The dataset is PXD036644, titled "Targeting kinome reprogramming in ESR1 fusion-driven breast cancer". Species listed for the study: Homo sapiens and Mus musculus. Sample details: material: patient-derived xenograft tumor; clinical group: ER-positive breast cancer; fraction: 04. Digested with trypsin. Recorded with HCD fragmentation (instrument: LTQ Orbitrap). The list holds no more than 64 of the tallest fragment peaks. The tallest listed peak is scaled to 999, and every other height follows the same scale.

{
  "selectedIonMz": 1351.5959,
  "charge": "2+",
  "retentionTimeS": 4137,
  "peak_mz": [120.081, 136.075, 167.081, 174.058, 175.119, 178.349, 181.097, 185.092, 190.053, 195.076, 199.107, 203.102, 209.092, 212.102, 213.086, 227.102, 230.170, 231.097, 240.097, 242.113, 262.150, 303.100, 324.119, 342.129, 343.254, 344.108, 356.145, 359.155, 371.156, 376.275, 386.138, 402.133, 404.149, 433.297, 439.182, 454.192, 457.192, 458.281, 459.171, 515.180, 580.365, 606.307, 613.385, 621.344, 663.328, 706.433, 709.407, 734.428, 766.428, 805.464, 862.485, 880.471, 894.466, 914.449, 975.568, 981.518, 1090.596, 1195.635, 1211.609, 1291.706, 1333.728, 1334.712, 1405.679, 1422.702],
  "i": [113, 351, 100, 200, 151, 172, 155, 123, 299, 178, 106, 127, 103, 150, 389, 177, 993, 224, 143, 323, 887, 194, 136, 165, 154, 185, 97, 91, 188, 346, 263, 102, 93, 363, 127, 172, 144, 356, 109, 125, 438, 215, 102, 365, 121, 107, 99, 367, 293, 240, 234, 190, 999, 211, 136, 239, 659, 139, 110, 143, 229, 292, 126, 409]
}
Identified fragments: {"y1 +K(+229.16)": 376.275, "y2 +G": 433.297, "y3 +F": 580.365, "y4 +E": 709.407, "y5 +G": 766.428, "y6 +N": 880.471, "y7 +T": 981.518, "y9 +TE": 1211.609, "y10^2+ +N": 663.328, "y11 +P": 1422.702, "b1 +(+42.01)-M": 174.058, "b2 +E": 303.100, "b3 +T": 404.149, "y11-NH3": 1405.679, "b3-H2O": 386.138, "b4-H2O": 515.180, "TEQ internal": 359.155, "EQP(+15.99) internal": 371.156, "imm F": 120.081, "tag ion": 230.170}
Possible identities:
#1 (+42.01)-METEQP(+15.99)EETFPNTETNGEFGK(+229.16), 0.80
#2 (+42.01)-M(+15.99)ETEQPEETFPNTETNGEFGK(+229.16), 0.20
Precursor neutral mass: 2701.177 Da